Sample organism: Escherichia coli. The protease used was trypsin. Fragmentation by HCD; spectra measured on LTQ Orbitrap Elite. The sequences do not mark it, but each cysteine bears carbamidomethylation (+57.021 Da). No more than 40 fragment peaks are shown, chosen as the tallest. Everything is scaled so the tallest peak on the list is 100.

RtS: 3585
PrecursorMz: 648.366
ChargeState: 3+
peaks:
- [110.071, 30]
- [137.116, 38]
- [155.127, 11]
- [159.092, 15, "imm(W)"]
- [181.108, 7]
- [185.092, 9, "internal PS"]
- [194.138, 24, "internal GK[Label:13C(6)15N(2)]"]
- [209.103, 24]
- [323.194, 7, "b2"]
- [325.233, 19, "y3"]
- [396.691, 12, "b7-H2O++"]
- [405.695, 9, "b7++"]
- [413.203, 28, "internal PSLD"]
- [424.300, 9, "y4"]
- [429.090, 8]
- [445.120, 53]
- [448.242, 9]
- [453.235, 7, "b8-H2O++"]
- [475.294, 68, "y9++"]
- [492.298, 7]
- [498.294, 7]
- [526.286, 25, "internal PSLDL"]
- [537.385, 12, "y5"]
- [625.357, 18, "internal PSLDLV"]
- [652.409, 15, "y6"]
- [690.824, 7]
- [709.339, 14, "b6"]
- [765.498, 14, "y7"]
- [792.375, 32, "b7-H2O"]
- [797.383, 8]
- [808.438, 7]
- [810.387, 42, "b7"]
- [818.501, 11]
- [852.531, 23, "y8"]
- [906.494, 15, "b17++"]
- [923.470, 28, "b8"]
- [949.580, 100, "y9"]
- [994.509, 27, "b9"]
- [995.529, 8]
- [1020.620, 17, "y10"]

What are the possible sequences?
WK[Label:13C(6)15N(2)]EGEATLAPSLDLVGK[Label:13C(6)15N(2)]I
Estimated confidence: 0.98

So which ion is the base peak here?
The identity of the m/z 949.580 peak is y9: the last 9 residues (PSLDLVGKI), charge 1+.